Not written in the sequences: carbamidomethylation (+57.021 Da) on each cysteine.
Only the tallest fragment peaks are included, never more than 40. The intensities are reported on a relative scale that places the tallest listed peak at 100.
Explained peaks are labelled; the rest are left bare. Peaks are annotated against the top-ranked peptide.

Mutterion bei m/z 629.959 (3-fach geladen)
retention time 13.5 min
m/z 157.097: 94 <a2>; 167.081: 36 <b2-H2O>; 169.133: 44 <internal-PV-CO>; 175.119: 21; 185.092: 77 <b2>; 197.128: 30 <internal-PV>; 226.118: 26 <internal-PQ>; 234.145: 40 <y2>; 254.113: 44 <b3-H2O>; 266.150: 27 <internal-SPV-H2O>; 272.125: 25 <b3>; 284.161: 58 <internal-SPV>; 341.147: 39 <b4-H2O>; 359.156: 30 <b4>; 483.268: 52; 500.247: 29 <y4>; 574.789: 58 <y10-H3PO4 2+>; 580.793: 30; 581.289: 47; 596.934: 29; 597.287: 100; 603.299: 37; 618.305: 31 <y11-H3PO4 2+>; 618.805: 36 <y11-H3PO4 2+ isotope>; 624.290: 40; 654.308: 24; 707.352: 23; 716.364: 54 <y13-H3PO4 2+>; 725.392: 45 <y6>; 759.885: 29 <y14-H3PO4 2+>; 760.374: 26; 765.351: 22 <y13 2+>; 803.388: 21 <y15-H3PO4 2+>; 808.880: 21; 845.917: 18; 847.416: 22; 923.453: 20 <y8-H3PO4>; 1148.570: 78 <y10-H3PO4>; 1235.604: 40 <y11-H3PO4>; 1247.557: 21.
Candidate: PSSSPVSPQES(+79.97)PKHESK
Confidence: near certain
Formula: C76H123N22O32P
Theoretical neutral mass: 1886.8411 Da
Backbone bonds with an ion: 6 of 16
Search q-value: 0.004
Source protein: Sorbin and SH3 domain-containing protein 1 (Sorbs1, Q62417)
Residues: 52-68
Termini: one end was not made by the enzyme

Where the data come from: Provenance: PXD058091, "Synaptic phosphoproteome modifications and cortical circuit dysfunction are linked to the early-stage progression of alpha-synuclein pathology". Biological source: Mus musculus. Sample conditions: strain: C57; material: sensorimotor cortex homogenate; treatment: alpha-synuclein preformed fibrils; time: 3 months post-injection; extract: phosphopeptide enrichment (PolyMAC). The digest was prepared with trypsin. Setup: Orbitrap Fusion Lumos, HCD.